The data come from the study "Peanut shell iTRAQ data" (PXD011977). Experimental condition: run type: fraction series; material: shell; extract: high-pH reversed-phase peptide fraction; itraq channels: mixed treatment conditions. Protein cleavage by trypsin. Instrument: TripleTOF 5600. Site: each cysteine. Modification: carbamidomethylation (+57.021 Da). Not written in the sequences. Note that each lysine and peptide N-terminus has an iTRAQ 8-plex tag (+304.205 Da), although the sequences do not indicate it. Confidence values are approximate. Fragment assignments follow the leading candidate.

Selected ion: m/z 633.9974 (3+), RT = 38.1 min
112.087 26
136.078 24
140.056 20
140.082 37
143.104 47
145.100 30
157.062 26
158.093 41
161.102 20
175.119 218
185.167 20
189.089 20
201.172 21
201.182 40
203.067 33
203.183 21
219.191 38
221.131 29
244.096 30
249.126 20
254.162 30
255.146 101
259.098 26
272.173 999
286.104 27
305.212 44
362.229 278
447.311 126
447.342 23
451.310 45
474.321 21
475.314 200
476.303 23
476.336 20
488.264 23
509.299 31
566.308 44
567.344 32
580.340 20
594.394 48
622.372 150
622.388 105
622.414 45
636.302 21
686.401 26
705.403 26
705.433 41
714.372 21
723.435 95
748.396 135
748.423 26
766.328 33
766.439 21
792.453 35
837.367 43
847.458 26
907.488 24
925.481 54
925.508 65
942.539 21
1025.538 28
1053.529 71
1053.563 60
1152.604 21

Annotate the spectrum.
175.119	y1 +R
272.173	y2 +P
748.396	y6
847.458	y7 +V
488.264	y8^2 +Q
362.229	b1 +G
475.314	b2 +L
622.388	b3 +F
723.435	b4 +T
925.481	b6 +SD
1053.563	b7 +Q
1152.604	b8 +V
158.093	y1-NH3
254.162	y2-H2O
255.146	y2-NH3
705.433	b4-H2O
792.453	b5-H2O
907.488	b6-H2O
594.394	a3
203.067	internal SD
112.087	immonium R-NH3
305.212	intact tag

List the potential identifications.
GLFTSDQVLFTDPR 99%

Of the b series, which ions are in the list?
b1, b2, b3, b4, b6, b7 and b8.

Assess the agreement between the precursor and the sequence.
The calculated m/z comes out at 634.0088, for an error of -17.9 ppm.

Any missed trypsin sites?
No missed cleavages.